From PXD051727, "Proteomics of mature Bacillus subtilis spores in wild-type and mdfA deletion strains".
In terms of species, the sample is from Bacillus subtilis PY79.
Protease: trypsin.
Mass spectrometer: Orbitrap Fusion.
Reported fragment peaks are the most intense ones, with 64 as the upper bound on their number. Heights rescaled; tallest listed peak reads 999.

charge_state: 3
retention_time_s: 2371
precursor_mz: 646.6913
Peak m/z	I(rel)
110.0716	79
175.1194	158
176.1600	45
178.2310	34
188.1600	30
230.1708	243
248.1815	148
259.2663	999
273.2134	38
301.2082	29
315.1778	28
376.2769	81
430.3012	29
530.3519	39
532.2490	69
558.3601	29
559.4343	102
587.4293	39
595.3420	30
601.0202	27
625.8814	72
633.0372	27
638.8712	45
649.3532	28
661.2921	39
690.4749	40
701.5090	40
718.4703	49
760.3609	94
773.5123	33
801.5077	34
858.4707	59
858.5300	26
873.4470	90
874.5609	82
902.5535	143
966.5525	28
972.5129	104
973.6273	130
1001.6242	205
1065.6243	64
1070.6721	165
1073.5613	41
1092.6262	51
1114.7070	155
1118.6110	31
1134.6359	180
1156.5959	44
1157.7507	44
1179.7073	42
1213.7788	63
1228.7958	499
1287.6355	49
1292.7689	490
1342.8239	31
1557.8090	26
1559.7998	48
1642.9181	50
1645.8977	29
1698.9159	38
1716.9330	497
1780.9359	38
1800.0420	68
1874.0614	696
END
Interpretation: [TMT6plex]-K[TMT6plex]MM[Oxidation]TVIVENQDR
Confidence in the match: 85%
Alternatives: anything else (confidence 15%)
Modifications: a TMT 6/10/11-plex tag on the N-terminus, a TMT 6/10/11-plex tag on K1 and oxidation on M3 | Molecular formula: C76[13C]8H146N20[15N]2O25S2 | Monoisotopic mass: 1937.0480 Da | Precursor error: +2.1 ppm | Matched intensity: 27% | Cleavages seen: 9 of 11 | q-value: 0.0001 | Protein: Calcium-transporting ATPase (yloB, O34431) | Position in protein: 440-451 | Precursor neutral mass: 1937.052 Da
What each peak is: {"175.1194": "y_1", "230.1708": "tag ion", "532.2490": "y_4", "559.4343": "a_1", "587.4293": "b_1", "661.2921": "y_5", "690.4749": "a_2", "718.4703": "b_2", "760.3609": "y_6", "801.5077": "b_3-64", "873.4470": "y_7", "902.5535": "b_4-64", "966.5525": "b_4", "972.5129": "y_8", "1001.6242": "b_5-64", "1065.6243": "b_5", "1073.5613": "y_9", "1114.7070": "b_6-64", "1156.5959": "y_10-64", "1213.7788": "b_7-64", "1287.6355": "y_11-64", "1342.8239": "b_8-64"}